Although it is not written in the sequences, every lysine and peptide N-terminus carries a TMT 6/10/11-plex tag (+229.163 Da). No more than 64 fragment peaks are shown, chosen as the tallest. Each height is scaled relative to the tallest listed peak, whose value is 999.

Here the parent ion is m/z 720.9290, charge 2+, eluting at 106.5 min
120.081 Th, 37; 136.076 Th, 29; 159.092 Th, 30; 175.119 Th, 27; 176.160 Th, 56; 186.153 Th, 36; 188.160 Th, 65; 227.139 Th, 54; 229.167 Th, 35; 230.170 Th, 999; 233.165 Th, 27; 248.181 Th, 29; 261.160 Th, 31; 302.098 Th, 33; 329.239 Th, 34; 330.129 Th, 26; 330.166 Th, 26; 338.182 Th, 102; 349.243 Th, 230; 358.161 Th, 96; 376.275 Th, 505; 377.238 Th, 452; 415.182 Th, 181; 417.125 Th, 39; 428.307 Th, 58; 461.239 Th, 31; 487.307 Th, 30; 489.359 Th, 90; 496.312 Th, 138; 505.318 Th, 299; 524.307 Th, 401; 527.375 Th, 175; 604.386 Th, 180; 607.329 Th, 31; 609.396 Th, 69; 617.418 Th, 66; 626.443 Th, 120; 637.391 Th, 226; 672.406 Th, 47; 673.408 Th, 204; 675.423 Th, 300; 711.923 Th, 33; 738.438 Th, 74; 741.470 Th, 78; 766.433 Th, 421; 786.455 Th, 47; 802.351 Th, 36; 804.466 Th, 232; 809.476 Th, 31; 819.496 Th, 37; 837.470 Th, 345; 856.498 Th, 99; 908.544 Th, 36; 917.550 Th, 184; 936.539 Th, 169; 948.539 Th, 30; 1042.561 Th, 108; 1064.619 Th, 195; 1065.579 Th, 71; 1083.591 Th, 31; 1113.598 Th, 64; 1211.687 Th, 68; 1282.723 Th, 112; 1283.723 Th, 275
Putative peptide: FFLEAVEK (99%)
Monoisotopic mass: 1439.8430 Da
Matched intensity: 69%
Bond coverage: 7 of 7
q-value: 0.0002
Order not shown by the fragments: none
Identified fragments: {"376.275": "y1", "505.318": "y2", "604.386": "y3", "675.423": "y4", "804.466": "y5", "917.550": "y6", "1064.619": "y7", "377.238": "b1", "524.307": "b2", "637.391": "b3", "766.433": "b4", "837.470": "b5", "936.539": "b6", "1065.579": "b7", "487.307": "y2-H2O", "786.455": "y5-H2O", "349.243": "a1", "496.312": "a2", "609.396": "a3", "738.438": "a4", "809.476": "a5", "908.544": "a6", "711.923": "parent-H2O²⁺", "233.165": "int. FL-CO", "261.160": "int. FL", "461.239": "int. FLEA", "120.081": "imm(F)", "230.170": "cleaved tag"}

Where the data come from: The sample originates from Drosophila melanogaster. Experimental condition: run type: fraction series; strain: w1118; material: thorax (skeletal muscle), male; mixed conditions: age 1 week and 8 weeks; fraction: 8. Digest: trypsin. Recorded with HCD fragmentation (instrument: Orbitrap Fusion).